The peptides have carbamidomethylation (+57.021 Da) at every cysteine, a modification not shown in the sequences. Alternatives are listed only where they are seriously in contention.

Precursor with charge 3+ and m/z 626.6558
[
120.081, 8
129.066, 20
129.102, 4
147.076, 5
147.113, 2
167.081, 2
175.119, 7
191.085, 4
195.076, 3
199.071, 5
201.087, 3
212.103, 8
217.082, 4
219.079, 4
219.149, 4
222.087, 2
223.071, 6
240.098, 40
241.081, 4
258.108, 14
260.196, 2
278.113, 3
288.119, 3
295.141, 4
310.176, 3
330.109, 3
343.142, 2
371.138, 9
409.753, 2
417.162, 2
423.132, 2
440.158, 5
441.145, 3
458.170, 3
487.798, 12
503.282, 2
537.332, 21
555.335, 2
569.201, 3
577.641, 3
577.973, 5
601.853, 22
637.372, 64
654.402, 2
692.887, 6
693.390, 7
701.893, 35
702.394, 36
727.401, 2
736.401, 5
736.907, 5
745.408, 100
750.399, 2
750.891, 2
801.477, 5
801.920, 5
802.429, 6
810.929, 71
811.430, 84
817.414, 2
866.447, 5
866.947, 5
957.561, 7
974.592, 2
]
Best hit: EQMSEAEVGVFVQRLR
Probability: 0.99
Lower-ranked matches: none
Elemental formula: C80H132N24O26S
Theoretical neutral mass: 1876.9465 Da
Precursor error: -0.5 ppm
Intensity explained: 86%
Bond coverage: 9 of 15
Protein match: Enoyl-CoA hydratase domain-containing protein 2, mitochondrial (ECHDC2, Q86YB7)
Precursor neutral mass: 1876.946 Da
Order taken from the database: E1-Q2, G9-V10, F11-L15
Matched peaks:
Imm-F 120.081
y1 175.119
MS-CO internal 191.085
SE-H2O internal 199.071
EA internal 201.087
SE internal 217.082
MS internal 219.079
b2-H2O 240.098
b2-NH3 241.081
b2 258.108
SEA internal 288.119
b3-H2O 371.138
y6++ 409.753
SEAE internal 417.162
b4-H2O 458.170
y8++ 487.798
y9++ 537.332
y4-NH3 555.335
y10++ 601.853
y11++ 637.372
y5-NH3 654.402
y12-H2O++ 692.887
y12-H2O++ isotope 693.390
y12++ 701.893
y12++ isotope 702.394
y13-H2O++ 736.401
y13-H2O++ isotope 736.907
y13++ 745.408
y6-NH3 801.477
y14-H2O++ 801.920
y14-H2O++ isotope 802.429
y14++ 810.929
y14++ isotope 811.430
y15-NH3++ 866.447
y15-NH3++ isotope 866.947
y8-NH3 957.561
y8 974.592

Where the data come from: The biological material was derived from Homo sapiens. Cleaved with trypsin. The technique used to fragment the peptides was HCD.